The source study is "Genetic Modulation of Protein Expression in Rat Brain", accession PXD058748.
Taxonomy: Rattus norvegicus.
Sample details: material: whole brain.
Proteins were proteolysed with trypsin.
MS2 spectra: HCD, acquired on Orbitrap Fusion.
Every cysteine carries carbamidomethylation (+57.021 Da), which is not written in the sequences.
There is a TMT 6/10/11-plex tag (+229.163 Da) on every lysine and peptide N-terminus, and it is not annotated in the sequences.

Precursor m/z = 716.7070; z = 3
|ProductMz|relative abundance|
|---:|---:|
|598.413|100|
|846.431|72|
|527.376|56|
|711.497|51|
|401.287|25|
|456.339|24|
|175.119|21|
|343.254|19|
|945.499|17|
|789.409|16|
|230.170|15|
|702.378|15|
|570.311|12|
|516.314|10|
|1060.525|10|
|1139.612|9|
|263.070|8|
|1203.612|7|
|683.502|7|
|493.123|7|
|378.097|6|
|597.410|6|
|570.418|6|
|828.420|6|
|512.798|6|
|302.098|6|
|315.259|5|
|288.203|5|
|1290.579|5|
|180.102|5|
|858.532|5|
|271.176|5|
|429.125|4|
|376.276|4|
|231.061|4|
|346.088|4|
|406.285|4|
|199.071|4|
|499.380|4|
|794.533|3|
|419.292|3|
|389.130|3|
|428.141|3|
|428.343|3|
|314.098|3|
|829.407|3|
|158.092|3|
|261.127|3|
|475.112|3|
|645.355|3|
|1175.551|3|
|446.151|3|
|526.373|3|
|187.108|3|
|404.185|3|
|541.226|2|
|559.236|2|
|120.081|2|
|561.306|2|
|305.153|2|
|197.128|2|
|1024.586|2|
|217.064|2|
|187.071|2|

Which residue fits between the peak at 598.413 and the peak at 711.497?
With a residue mass of 113.084, leucine or isoleucine (L/I) matches the gap of 113.084.

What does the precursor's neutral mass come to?
Applying (m/z − 1.00728) × 3 yields 2147.099 Da.

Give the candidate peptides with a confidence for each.
- LLAALM(ox)DDDVGSGEDLLR	99%

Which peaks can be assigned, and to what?
y1-NH3+ at 158.092, y1+ at 175.119, internal-GE at 187.071, intact tag at 230.170, internal-DD at 231.061, internal-LM(ox) at 261.127, internal-M(ox)D at 263.070, y2-NH3+ at 271.176, y2+ at 288.203, internal-GED at 302.098, a1+ at 315.259, b1+ at 343.254, internal-DDD at 346.088, internal-M(ox)DD at 378.097, internal-SGED at 389.130, y3+ at 401.287, a2+ at 428.343, b2+ at 456.339, internal-M(ox)DDD at 493.123, a3+ at 499.380, y4+ at 516.314, b3+ at 527.376, a4+ at 570.418, b4+ at 598.413, y5+ at 645.355, a5+ at 683.502, y6+ at 702.378, b5+ at 711.497, y7+ at 789.409, b6-CH4SO+ at 794.533, y8-H2O+ at 828.420, y8-NH3+ at 829.407, y8+ at 846.431, b6+ at 858.532, y9+ at 945.499, b8-CH4SO+ at 1024.586, y10+ at 1060.525, b9-CH4SO+ at 1139.612, y11+ at 1175.551, b9+ at 1203.612, y12+ at 1290.579

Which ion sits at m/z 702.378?
m/z 702.378 represents y6+, namely the last 6 residues (GEDLLR), charge 1+.

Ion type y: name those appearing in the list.
y1, y2, y3, y4, y5, y6, y7, y8, y9, y10, y11 and y12.

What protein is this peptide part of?
Talin 2 (Tln2, D3ZA84), residues 598 to 615.

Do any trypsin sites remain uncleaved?
There are none.